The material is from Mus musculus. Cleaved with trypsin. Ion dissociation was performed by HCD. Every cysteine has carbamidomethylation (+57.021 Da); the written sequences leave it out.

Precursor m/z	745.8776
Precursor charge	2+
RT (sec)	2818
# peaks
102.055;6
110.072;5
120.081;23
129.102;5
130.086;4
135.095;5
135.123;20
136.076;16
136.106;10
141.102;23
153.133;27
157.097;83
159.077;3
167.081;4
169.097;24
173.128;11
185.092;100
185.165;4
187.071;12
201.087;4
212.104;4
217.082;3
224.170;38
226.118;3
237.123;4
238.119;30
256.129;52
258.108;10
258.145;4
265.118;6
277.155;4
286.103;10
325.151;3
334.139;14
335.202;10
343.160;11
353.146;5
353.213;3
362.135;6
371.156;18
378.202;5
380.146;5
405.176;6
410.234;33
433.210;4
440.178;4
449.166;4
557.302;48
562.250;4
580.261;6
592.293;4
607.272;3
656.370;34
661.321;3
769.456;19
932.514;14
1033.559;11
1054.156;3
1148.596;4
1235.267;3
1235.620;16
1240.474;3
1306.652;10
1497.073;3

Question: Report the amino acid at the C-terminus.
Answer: Lysine [K].

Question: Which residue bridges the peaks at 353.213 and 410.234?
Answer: A difference of 57.021 is observed; it matches glycine (G), residue mass 57.021.

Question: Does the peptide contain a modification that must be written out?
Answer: Yes. To report: a heavy SILAC label on K14.

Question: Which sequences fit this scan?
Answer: SPASDTYIVFGEAK(+6.02)
Certainty: almost certain

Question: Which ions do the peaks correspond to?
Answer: 102.06 imm. E | 120.08 imm. F | 135.12 y1-H2O | 136.08 imm. Y | 136.11 y1-NH3 | 141.10 PA-CO internal | 153.13 y1 | 157.10 a2 | 159.08 AS internal | 167.08 b2-H2O | 169.10 PA internal | 185.09 b2 | 187.07 GE internal | 201.09 EA internal | 217.08 DT internal | 224.17 y2 | 237.12 TY-CO internal | 238.12 b3-H2O | 256.13 b3 | 258.11 GEA internal | 265.12 TY internal | 277.16 YI internal | 325.15 b4-H2O | 334.14 FGE internal | 335.20 y3-H2O | 343.16 b4 | 353.21 y3 | 362.14 DTY-H2O internal | 371.16 PASD internal | 378.20 TYI internal | 380.15 DTY internal | 405.18 FGEA internal | 410.23 y4 | 433.21 VFGE internal | 440.18 b5-H2O | 557.30 y5 | 656.37 y6 | 769.46 y7 | 932.51 y8 | 1033.56 y9 | 1148.60 y10 | 1235.62 y11 | 1306.65 y12

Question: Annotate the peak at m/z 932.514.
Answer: At m/z 932.514 the ion is y8, which denotes the last 8 residues (YIVFGEAK), charge 1+.

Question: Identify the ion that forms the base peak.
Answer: The peak at m/z 185.092 is assigned to b2, which represents the first 2 residues (SP), charge 1+.

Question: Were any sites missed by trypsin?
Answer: No.

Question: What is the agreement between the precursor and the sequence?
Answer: The calculated m/z is 745.8771, so the error is +0.7 ppm.